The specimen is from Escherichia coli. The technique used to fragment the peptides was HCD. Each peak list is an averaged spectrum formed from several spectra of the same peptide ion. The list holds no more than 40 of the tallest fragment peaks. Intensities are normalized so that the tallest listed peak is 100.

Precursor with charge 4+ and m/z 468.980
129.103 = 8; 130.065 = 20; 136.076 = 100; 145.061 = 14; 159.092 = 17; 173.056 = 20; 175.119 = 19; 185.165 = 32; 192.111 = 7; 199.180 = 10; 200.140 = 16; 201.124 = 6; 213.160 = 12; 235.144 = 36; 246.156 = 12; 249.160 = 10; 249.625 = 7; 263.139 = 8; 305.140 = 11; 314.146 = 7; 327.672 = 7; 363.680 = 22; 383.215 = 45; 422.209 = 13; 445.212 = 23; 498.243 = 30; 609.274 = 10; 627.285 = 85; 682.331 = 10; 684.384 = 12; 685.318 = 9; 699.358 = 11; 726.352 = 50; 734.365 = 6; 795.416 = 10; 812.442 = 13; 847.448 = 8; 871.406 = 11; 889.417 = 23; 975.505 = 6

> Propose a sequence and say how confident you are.
* GDQIRDWLYVEDHAR (99%)

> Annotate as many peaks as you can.
175.119 -> y1, 246.156 -> y2, 383.215 -> y3, 192.111 -> y3^2+, 498.243 -> y4, 249.625 -> y4^2+, 627.285 -> y5, 314.146 -> y5^2+, 726.352 -> y6, 363.680 -> y6^2+, 889.417 -> y7, 445.212 -> y7^2+, 173.056 -> b2, 871.406 -> b7, 609.274 -> y5-18, 305.140 -> y5-18^2+, 145.061 -> a2, 235.144 -> int. YV-28, 263.139 -> int. YV, 136.076 -> Y immonium, 159.092 -> W immonium

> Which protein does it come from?
dTDP-glucose 4,6-dehydratase 1 (rfbB, P37759), residues 227 to 241.

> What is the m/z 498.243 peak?
Identity of m/z 498.243: y4 - the last 4 residues (DHAR), charge 1+.

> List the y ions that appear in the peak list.
y1, y2, y3, y4, y5, y6 and y7.